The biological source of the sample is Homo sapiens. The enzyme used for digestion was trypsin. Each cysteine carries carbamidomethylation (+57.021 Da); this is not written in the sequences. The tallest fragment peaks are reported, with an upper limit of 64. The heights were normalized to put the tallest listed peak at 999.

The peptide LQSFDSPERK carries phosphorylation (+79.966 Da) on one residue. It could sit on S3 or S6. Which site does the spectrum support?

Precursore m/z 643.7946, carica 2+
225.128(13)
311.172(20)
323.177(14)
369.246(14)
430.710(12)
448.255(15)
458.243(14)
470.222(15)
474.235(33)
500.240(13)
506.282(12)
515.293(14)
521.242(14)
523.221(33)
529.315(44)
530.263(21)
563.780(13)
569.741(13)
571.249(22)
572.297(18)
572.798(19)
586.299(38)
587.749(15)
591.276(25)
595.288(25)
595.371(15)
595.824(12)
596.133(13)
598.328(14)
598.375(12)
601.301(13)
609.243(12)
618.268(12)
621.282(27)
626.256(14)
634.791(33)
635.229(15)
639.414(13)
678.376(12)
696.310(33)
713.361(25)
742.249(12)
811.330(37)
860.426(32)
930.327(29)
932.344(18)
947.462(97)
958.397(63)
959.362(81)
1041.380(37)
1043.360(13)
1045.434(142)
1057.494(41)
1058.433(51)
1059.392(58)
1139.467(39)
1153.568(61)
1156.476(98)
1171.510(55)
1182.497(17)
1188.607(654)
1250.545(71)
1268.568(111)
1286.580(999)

Modified at S6: LQSFDS[Phospho]PERK. The site that agrees with y5 at 696.310, y6 at 811.330 and y7 at 958.397 is S6 and not S3.

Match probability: 99%
Peak assignments:
prec	1286.58
y8	1045.43
y9-NH3	1156.48
y8-H3PO4	947.46
y7	958.40
y4	529.32
y6	811.33
y8(2+)	523.22
y5	696.31
prec-H2O(2+)	634.79
y8-H3PO4(2+)	474.24
y7-H3PO4	860.43
y6-H3PO4	713.36
b5	591.28
b3-H2O	311.17
b4-H2O	458.24
y5-H3PO4	598.33
b2-NH3	225.13
y7-H3PO4(2+)	430.71